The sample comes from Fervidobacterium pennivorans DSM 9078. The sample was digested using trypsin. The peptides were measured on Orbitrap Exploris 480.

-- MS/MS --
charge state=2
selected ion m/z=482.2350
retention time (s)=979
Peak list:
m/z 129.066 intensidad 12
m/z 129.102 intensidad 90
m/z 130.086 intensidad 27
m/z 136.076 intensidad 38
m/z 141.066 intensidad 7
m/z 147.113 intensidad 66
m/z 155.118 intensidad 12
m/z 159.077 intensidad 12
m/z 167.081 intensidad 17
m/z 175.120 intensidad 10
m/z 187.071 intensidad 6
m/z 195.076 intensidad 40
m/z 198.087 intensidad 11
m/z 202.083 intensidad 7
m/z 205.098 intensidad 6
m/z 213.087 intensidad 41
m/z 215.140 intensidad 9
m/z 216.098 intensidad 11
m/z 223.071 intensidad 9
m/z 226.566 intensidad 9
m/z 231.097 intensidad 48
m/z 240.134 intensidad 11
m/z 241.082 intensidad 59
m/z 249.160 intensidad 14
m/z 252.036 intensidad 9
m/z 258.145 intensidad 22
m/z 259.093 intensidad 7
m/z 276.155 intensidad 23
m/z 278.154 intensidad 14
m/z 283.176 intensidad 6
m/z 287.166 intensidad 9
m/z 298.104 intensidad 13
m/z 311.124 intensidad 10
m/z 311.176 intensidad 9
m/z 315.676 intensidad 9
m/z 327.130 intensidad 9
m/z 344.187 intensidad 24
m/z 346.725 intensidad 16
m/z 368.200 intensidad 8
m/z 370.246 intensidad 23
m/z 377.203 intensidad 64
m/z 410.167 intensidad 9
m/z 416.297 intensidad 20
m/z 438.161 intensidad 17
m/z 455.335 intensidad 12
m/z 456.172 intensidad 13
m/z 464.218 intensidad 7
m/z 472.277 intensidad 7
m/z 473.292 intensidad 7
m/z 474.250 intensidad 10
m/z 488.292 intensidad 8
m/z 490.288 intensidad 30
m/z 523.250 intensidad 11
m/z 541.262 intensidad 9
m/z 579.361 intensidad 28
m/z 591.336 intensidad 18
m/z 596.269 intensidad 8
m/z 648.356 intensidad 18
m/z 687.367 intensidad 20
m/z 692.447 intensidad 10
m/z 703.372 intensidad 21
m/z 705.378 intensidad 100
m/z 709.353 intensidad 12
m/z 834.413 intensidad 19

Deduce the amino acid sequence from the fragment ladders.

Taking the precursor at m/z 482.2350 with its charge of 2+, we get a neutral mass of 962.455 Da.

y series from the C-terminal end, starting value H2O + H+ (19.018):
y1 147.113: +128.095 = K
y2 276.155: +129.042 = E
y3 377.203: +101.048 = T
y4 490.288: +113.085 = L/I
y5 591.336: +101.048 = T
y6 648.356: +57.020 = G
y7 705.378: +57.022 = G
y8 834.413: +129.035 = E
Last y -> MH+ (whole peptide): 129.05 = E

The matched peptide is EEGGTLTEK, calculated mass 962.456 Da. The ladders do not distinguish L from I.

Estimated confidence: 99%
Interpreted peaks: 147.113 y1, 276.155 y2, 377.203 y3, 490.288 y4, 591.336 y5, 648.356 y6, 705.378 y7, 834.413 y8, 259.093 b2, 129.102 y1-H2O, 130.086 y1-NH3, 258.145 y2-H2O, 472.277 y4-H2O, 287.166 y5-H2O++, 315.676 y6-H2O++, 687.367 y7-H2O, 344.187 y7-H2O++, 241.082 b2-H2O, 298.104 b3-H2O, 456.172 b5-H2O, 231.097 a2, 141.066 int. GT-H2O, 159.077 int. GT, 187.071 int. EG, 198.087 int. GGT-H2O, 215.140 int. TL, 216.098 int. GGT